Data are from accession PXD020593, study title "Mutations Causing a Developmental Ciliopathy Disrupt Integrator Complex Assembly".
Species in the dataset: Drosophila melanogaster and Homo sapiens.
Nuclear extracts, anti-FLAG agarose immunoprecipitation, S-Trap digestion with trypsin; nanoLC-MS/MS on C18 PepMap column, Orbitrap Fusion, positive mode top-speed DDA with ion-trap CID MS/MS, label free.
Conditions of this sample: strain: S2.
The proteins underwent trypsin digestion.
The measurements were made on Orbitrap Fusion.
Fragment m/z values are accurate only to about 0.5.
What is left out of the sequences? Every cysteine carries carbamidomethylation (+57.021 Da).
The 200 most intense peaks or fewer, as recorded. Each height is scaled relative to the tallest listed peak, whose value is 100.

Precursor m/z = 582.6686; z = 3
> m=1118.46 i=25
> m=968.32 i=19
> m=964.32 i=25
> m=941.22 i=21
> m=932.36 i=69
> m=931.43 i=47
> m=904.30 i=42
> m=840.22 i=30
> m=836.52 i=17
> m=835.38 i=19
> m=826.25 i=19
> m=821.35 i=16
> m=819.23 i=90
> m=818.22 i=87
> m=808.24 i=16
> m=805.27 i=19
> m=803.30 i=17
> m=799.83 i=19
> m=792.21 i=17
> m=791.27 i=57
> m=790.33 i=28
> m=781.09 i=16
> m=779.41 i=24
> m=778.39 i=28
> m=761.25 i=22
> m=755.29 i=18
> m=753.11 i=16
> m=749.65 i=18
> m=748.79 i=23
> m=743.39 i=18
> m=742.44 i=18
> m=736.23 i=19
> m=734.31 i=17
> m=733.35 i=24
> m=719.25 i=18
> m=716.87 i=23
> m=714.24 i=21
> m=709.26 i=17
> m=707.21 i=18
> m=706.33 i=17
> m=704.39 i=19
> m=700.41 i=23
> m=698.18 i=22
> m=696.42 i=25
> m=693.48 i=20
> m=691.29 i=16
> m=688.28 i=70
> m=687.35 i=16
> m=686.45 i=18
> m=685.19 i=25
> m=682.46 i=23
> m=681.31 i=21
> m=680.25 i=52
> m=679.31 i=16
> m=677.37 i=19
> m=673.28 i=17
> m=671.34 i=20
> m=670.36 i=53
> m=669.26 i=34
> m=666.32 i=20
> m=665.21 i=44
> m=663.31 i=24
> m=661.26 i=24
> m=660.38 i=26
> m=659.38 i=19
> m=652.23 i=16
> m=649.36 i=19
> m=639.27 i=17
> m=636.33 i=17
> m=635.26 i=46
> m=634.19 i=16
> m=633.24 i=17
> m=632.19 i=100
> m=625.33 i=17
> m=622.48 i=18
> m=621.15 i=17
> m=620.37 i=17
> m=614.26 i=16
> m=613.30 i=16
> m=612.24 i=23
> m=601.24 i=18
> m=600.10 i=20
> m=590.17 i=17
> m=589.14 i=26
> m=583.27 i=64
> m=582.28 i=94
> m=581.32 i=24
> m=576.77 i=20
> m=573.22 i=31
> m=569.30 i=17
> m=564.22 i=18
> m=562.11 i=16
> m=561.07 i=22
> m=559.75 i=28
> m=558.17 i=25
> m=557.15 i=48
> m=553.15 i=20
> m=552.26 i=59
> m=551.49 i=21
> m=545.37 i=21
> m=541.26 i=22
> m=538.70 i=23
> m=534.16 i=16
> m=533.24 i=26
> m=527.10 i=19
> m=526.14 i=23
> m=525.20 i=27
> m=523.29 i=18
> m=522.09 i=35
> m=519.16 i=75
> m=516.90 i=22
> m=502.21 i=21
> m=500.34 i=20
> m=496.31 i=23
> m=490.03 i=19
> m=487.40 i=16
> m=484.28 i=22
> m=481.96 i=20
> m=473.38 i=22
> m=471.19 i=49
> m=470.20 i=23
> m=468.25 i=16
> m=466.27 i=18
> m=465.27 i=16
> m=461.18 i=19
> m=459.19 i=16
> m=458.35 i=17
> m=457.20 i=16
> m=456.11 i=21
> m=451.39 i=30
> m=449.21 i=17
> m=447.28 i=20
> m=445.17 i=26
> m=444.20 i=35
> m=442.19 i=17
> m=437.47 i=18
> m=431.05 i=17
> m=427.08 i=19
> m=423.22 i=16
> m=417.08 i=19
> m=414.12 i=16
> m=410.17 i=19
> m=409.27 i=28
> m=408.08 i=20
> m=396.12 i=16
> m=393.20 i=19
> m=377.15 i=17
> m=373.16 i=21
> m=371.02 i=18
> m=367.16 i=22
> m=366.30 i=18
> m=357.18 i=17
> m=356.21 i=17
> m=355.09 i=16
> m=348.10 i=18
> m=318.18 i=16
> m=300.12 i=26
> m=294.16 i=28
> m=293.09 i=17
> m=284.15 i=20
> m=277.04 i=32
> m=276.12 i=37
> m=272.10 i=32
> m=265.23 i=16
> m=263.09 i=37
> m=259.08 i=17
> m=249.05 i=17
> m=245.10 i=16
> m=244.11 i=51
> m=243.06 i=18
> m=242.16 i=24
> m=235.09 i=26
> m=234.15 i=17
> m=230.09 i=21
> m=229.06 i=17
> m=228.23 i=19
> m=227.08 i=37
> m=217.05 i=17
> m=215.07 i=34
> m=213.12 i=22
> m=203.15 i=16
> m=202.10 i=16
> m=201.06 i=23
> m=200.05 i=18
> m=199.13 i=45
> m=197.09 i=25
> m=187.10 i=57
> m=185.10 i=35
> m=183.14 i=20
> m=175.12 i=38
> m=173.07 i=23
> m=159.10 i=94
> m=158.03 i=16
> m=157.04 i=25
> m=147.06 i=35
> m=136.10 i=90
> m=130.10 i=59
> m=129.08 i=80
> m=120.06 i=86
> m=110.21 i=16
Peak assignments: 129.08 [b2++]; 136.10 [imm. Y]; 175.12 [y1]; 451.39 [y3]; 484.28 [b4]; 541.26 [b5 or b10++]; 552.26 [y4]; 553.15 [y4 M+1]; 632.19 [y11++]; 665.21 [y5]; 666.32 [y5 M+1]; 669.26 [b6]; 688.28 [y12++]; 778.39 [y6]
Best candidate: KQNIGQLGELITLYR 0.99
Modifications: none
Molecular formula: C78H132N22O23
Mass error: +0.2 ppm
Share of listed intensity explained: 12%
Bonds covered: 9 of 14
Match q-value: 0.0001
Protein: ATP-dependent DNA helicase II subunit 2 (ku80, L0CQ20)
Protein positions: 606-620